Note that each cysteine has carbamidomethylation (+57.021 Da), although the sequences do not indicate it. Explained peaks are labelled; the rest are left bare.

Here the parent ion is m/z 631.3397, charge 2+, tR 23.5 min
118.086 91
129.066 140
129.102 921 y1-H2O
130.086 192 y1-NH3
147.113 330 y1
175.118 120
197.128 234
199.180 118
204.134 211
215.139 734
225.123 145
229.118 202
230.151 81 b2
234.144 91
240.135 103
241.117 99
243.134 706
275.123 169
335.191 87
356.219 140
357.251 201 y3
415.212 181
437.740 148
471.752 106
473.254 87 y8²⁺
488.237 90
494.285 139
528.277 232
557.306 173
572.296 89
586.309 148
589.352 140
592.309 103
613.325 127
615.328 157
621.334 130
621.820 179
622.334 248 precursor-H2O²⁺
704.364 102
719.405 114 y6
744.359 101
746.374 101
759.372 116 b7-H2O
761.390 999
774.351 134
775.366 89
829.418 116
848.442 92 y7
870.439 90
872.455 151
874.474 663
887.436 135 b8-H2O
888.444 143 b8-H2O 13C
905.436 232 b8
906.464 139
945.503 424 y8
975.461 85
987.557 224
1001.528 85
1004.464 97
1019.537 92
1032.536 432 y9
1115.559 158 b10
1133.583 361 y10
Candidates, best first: {"KTSPEFSQPLK": "99%"}
Molecular formula: C57H92N14O18
Precursor error: -5.2 ppm
Bonds covered: 7 of 10
Precursor neutral mass: 1260.665 Da

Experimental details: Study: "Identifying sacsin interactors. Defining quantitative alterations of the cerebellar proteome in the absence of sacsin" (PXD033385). The study's record names Homo sapiens and Mus musculus. Experimental condition: strain: C57BL/6; material: cerebellum; genotype: wild type; extract: whole tissue lysate (8 M urea); method: Orbitrap Exploris 480. The proteins underwent trypsin digestion. Acquired with HCD fragmentation.